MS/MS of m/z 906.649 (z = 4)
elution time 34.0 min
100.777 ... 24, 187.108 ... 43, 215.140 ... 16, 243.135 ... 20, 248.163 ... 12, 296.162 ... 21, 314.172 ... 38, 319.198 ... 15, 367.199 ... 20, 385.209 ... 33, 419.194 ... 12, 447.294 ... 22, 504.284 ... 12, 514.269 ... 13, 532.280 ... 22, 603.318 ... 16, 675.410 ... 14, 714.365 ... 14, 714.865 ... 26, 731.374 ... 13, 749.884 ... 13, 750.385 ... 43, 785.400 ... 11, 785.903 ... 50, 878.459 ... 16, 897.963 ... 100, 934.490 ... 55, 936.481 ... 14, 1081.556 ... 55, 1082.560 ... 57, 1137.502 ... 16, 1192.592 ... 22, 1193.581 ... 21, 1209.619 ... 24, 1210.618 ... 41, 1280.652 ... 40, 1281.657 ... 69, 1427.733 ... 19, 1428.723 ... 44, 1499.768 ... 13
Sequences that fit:
- DVDGSNFDENKWNSGSWEAFSDGMHSIAQQHK 0.60
Neutral mass: 3622.567 Da
Peak assignments:
- 187.108: a2
Further peaks fit a co-eluting peptide: ELAAFAQFGSDLDKATK, 2+, precursor 906.47. Ions: b2 243.135, y2 248.163, b3 314.172, y3 319.198, b4 385.209, y4 447.294, b5 532.280, b6 603.318, b7 731.374, y9 934.490, y10 1081.556, y11 1209.619, y12 1280.652

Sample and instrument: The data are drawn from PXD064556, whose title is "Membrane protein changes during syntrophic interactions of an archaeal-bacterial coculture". Organisms in this study: Nitratidesulfovibrio vulgaris str. Hildenborough and Methanococcus maripaludis S2. The study examines how membrane proteins change when the methanogenic archaeon Methanococcus maripaludis grows in syntrophic coculture with the bacterium Desulfovibrio vulgaris. Monocultures of each partner and cocultures were grown anaerobically in CCMA medium to stationary phase, in 5 biological replicates each, and analysed by label-free proteomics. Conditions of this sample: material: whole cells; medium: CCMA medium, anaerobic, 37 °C; time: stationary phase. Proteins were proteolysed with trypsin. These are HCD spectra acquired on Orbitrap Exploris 480.